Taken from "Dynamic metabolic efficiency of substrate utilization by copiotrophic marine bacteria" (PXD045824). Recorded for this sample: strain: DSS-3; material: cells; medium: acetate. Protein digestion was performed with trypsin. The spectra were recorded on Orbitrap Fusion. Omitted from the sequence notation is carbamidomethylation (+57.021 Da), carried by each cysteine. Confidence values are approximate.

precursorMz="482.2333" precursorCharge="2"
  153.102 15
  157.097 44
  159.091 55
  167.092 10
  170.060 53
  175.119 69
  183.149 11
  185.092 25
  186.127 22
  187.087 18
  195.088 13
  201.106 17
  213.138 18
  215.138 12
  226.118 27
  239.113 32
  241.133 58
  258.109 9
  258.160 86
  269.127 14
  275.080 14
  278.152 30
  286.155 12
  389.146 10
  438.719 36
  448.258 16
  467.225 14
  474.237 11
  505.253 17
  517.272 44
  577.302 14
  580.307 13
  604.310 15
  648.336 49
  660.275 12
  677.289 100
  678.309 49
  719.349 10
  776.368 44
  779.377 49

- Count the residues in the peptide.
  Residues: 9.

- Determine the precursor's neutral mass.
  The neutral mass is 962.452 Da, from (m/z − 1.00728) × 2.

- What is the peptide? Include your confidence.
  * SPMAEGIMK: firm

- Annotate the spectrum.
  648.336: y(6)
779.377: y(7)
157.097: a(2)
438.719: y(8)^2
278.152: y(2)
185.092: b(2)
448.258: y(4)
577.302: y(5)
389.146: internal MAEG
258.109: internal AEG

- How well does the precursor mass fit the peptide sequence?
  That is an error of -4.6 ppm, since the calculated m/z is 482.2355.

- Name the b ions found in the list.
  b2.

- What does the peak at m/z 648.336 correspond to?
  The peak at m/z 648.336 is assigned to y(6), which represents the last 6 residues (AEGIMK), charge 1+.

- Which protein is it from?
  Arsenate reductase (arsC-2, Q5LLF4, Ruegeria pomeroyi), residues 20 to 28.